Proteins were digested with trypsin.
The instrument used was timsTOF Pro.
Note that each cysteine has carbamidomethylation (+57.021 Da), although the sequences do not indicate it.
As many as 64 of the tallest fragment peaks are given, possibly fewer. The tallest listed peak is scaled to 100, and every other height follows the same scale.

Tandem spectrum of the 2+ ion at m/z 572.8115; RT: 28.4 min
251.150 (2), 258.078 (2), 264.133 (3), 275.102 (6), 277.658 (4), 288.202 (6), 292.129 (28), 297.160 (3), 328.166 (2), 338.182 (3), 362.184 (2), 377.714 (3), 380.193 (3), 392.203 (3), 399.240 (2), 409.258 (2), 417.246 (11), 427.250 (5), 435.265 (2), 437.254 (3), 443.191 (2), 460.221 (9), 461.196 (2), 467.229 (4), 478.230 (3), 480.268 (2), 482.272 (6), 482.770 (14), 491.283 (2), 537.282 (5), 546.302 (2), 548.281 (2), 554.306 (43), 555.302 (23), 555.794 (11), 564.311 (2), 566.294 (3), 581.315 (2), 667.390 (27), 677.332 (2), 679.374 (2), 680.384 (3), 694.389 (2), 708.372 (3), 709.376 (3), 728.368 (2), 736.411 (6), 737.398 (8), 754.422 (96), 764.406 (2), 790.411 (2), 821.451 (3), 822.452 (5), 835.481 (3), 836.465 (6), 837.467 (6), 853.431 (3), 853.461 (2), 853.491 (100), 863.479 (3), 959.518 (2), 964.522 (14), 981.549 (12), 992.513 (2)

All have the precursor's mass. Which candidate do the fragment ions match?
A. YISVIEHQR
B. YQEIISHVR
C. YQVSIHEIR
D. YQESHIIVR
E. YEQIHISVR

YQVSIHEIR, listed as C. How many b and y ions does each candidate match? 2 for A, 5 for B, 14 for C, 5 for D and 2 for E.

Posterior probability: 0.99
Ions assigned: internal IH (251.150) | a2 (264.133) | b2-17 (275.102) | y4(2+) (277.658) | y2 (288.202) | b2 (292.129) | internal SIH (338.182) | internal IHE-18 (362.184) | y6(2+) (377.714) | internal IHE (380.193) | y3-18 (399.240) | y3 (417.246) | y7(2+) (427.250) | internal VSIH (437.254) | b4-18 (460.221) | internal SIHE (467.229) | b4 (478.230) | y8-18(2+) (482.272) | y8-17(2+) (482.770) | y8(2+) (491.283) | y4-17 (537.282) | y4 (554.306) | y5 (667.390) | b6 (728.368) | y6-18 (736.411) | y6-17 (737.398) | y6 (754.422) | y7-18 (835.481) | y7-17 (836.465) | y7-17+i (837.467) | y7 (853.491) | y8-17 (964.522) | y8 (981.549)